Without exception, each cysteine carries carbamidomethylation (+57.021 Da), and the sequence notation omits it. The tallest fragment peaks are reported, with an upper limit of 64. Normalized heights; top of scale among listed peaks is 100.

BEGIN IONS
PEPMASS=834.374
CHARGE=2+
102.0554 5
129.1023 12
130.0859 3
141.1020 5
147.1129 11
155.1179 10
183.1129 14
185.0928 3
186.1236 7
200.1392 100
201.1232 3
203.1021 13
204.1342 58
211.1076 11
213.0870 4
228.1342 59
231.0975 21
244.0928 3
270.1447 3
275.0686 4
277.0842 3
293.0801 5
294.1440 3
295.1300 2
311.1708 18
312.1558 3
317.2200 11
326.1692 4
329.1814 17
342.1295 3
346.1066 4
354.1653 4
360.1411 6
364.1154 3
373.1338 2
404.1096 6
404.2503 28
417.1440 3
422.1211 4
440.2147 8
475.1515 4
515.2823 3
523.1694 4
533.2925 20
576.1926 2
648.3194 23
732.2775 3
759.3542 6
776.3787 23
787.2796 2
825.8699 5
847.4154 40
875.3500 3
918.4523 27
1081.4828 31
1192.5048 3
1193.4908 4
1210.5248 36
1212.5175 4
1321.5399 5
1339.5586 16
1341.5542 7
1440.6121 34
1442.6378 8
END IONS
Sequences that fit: {"NLTEEM[Dioxidation]AAQDESIGK": "90%"}
Modified residues: dioxidation on M6
Molecular formula: C66H110N18O30S
Monoisotopic mass: 1666.7356 Da
Order not fixed by the main ion series: N1-L2
Peak labels:
102.0554,immonium E
129.1023,y1-H2O
130.0859,y1-NH3
147.1129,y1
183.1129,internal SI-H2O
186.1236,y2-H2O
200.1392,a2
201.1232,internal SI
203.1021,internal TE-CO
204.1342,y2
211.1076,b2-NH3
213.0870,internal TE-H2O
228.1342,b2
231.0975,internal TE
244.0928,internal QD
275.0686,internal EM[Dioxidation]-H2O
293.0801,internal EM[Dioxidation]
311.1708,b3-H2O
312.1558,b3-NH3
317.2200,y3
329.1814,b3
342.1295,internal TEE-H2O
346.1066,internal EM[Dioxidation]A-H2O
360.1411,internal TEE
364.1154,internal EM[Dioxidation]A
373.1338,internal QDE
404.1096,internal EEM[Dioxidation]-H2O
404.2503,y4
422.1211,internal EEM[Dioxidation]
440.2147,b4-H2O
515.2823,y5-H2O
523.1694,internal TEEM[Dioxidation]
533.2925,y5
648.3194,y6
759.3542,y7-NH3
776.3787,y7
847.4154,y8
875.3500,b8-NH3
918.4523,y9
1081.4828,y10
1192.5048,y11-H2O
1193.4908,y11-NH3
1210.5248,y11
1339.5586,y12
1440.6121,y13

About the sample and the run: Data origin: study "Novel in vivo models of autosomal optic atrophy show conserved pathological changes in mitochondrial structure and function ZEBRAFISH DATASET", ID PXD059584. The sample was taken from Danio rerio. Conditions of this sample: material: larval heads. The digestion used trypsin. Measured on Q Exactive. Fragment peaks have been charge-reduced to 1+ wherever their charge could be determined.